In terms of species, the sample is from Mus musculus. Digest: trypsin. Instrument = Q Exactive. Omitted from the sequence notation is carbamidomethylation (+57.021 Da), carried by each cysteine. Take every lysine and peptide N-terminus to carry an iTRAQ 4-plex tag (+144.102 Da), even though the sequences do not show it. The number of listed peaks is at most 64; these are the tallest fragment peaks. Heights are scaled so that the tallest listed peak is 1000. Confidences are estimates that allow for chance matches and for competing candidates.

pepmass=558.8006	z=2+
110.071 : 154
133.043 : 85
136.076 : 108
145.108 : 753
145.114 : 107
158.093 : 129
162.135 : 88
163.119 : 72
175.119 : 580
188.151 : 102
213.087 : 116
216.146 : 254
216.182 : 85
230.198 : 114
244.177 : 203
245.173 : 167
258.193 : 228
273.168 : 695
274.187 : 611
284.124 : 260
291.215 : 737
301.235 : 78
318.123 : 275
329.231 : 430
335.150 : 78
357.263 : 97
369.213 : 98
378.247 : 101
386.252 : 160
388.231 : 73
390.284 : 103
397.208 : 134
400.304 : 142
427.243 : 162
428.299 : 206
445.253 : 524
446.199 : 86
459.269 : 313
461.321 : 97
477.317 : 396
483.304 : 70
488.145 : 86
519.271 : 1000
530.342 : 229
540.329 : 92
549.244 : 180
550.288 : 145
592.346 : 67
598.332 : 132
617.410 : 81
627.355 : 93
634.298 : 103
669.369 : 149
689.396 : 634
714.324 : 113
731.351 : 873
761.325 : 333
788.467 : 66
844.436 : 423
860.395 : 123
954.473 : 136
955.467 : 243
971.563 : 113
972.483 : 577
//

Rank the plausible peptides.
QLPDAICR - firm, 99%

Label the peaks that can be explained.
133.043 immonium C(cam), 145.108 tag ion, 158.093 y1-NH3, 175.119 y1, 245.173 a1, 273.168 b1, 284.124 int. PDA, 318.123 y2-NH3, 335.150 y2, 386.252 b2, 397.208 int. LPDA, 483.304 b3, 519.271 y4, 550.288 precursor-NH3²⁺, 598.332 b4, 634.298 y5, 669.369 b5, 714.324 y6-NH3, 731.351 y6, 844.436 y7

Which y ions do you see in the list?
y1, y2, y4, y5, y6 and y7.

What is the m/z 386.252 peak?
The peak at m/z 386.252 belongs to b2, i.e. the first 2 residues (QL), charge 1+.

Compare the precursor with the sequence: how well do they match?
The calculated m/z equals 558.8012; accordingly, the error equals -1.1 ppm.

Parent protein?
Leucine-rich repeat and IQ domain-containing protein 4 (Lrriq4, A6H6A4), residues 471 to 478.